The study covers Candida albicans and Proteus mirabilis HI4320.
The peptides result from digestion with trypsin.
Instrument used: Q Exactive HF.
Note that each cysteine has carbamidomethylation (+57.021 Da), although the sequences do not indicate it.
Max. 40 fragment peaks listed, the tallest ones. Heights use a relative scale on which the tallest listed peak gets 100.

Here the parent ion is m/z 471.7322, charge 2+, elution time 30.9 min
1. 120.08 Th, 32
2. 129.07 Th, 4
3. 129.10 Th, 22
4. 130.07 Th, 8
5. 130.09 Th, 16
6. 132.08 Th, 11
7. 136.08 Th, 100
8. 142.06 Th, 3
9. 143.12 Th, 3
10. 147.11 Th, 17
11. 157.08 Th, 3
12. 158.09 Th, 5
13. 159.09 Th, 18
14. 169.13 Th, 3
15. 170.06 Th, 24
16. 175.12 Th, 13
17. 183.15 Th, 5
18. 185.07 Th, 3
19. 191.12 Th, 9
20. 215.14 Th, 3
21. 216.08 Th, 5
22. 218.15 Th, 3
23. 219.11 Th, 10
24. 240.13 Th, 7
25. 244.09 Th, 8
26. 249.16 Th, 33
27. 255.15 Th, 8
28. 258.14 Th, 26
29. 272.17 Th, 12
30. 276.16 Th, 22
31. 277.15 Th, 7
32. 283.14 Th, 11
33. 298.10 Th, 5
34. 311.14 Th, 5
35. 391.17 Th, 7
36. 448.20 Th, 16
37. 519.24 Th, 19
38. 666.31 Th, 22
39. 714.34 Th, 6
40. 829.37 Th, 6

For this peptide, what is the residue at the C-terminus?
Residue: lysine (K).

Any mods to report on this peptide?
No, none.

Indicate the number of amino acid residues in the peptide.
8 residues.

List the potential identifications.
IYFAGDEK [near certain, 99%]

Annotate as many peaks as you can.
mz,ion
147.11,y1 +K
276.16,y2 +E
448.20,y4 +GD
519.24,y5 +A
666.31,y6 +F
829.37,y7 +Y
277.15,b2 +IY
129.10,y1-18
130.09,y1-17
258.14,y2-18
249.16,a2
129.07,internal AG
191.12,internal FA-28
219.11,internal FA
244.09,internal AGD
283.14,internal YF-28
311.14,internal YF
120.08,imm F
136.08,imm Y

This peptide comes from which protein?
Negative modulator of initiation of replication (seqA, B4ESN7, Proteus mirabilis), residues 121 to 128.

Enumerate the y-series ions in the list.
y1, y2, y4, y5, y6 and y7.

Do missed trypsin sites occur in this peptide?
Zero missed sites.

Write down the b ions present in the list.
b2.